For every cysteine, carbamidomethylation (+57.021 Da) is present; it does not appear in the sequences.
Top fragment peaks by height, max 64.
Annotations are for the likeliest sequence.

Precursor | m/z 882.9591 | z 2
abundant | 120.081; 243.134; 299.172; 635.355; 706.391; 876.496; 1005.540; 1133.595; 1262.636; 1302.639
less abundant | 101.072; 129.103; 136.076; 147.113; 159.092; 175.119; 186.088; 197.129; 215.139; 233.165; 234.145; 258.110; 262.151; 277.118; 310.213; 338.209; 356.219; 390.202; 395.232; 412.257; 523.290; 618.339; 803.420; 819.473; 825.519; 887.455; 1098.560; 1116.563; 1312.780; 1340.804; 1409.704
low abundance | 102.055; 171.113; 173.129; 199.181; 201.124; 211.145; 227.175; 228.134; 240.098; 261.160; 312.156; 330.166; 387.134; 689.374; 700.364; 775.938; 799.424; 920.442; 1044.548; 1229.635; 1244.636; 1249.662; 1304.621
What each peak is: y1 +R = 175.119; y2 +S = 262.151; y5 +PYL = 635.355; y6 +A = 706.391; y7 +L = 819.473; y8 +G = 876.496; y9 +E = 1005.540; y10 +Q = 1133.595; y11 +E = 1262.636; y12 +F = 1409.704; b2 +LE = 243.134; b3 +L = 356.219; y10-NH3 = 1116.563; y11-H2O = 1244.636; b3-H2O = 338.209; a2 = 215.139; int(GL) = 171.113; int(LS-CO) = 173.129; int(LS) = 201.124; int(LF-CO) = 233.165; int(EQ-H2O) = 240.098; int(EQ) = 258.110; int(LF) = 261.160; int(FE) = 277.118; int(ELF) = 390.202; imm. Q = 101.072; imm. E = 102.055; imm. F = 120.081; imm. Y = 136.076
Rank 1: LELFEQEGLAPYLSR
Match probability: 0.99
Chemical formula: C81H125N19O25
Precursor mass error: -3.3 ppm
Protein: Bifunctional ligase/repressor BirA (birA, P06709)
Protein positions: 250-264
Precursor neutral mass: 1763.904 Da

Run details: Sampled organism(s): Trypanosoma brucei. Experimental condition: material: cells; time: bloodstream form. The enzyme used for digestion was trypsin. Instrument: Q Exactive. Fragment m/z values are singly charged equivalents where a charge could be assigned, and as recorded otherwise.